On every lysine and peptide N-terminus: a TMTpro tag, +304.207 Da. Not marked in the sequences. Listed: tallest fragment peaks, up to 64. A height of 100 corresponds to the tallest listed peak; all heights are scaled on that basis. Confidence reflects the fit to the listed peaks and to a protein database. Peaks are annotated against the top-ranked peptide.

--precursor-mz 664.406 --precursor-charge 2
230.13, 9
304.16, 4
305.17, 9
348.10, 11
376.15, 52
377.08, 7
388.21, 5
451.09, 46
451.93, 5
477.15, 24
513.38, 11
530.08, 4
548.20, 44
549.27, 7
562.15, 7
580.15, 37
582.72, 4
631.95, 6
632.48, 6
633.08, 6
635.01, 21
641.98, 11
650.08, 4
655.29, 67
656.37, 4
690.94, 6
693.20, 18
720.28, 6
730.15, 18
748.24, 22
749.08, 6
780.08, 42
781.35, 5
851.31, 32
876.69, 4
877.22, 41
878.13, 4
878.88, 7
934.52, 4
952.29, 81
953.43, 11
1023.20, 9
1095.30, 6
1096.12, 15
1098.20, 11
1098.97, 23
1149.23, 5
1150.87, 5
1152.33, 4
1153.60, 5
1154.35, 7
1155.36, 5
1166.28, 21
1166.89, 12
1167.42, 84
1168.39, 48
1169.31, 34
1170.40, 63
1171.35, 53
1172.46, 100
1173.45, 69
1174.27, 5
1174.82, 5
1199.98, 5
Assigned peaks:
y1+ +K	451.09
y2+ +E	580.15
y3+ +L	693.20
y4+ +S	780.08
y5+ +A	851.31
y6+ +T	952.29
b1+ +A	376.15
b2+ +T	477.15
b3+ +A	548.20
b4+ +S	635.01
b5+ +L	748.24
b6+ +E	877.22
y2-H2O+	562.15
b3-H2O+	530.08
b5-H2O+	730.15
a1+	348.10
a5+	720.28
p-H2O++	655.29
b1+ isotope	377.08
y1+ isotope	451.93
b3+ isotope	549.27
b5+ isotope	749.08
b6+ isotope	878.13
y6+ isotope	953.43
Putative IDs: {"ATASLEK": "confident"}
Mods: only the fixed ones | Monoisotopic mass: 1326.8004 Da | Explained intensity: 47% | Cleavages seen: 6 of 6 | Order taken from the database: none

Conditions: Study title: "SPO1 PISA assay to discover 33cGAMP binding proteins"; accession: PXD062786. This one is from Bacillus phage SPO1. Experimental condition: material: phage-infected cell lysate; extract: soluble protein after heat treatment (PISA); multiplexed conditions: buffer control, 3′3′-cGAMP 200 µM, 3′3′-cGG 200 µM; heat gradient 48–58 °C. The digest was prepared with trypsin. The measurements used Orbitrap Eclipse as the mass spectrometer and CID for fragmentation. Low-resolution MS/MS; allow 0.5 m/z on fragment masses.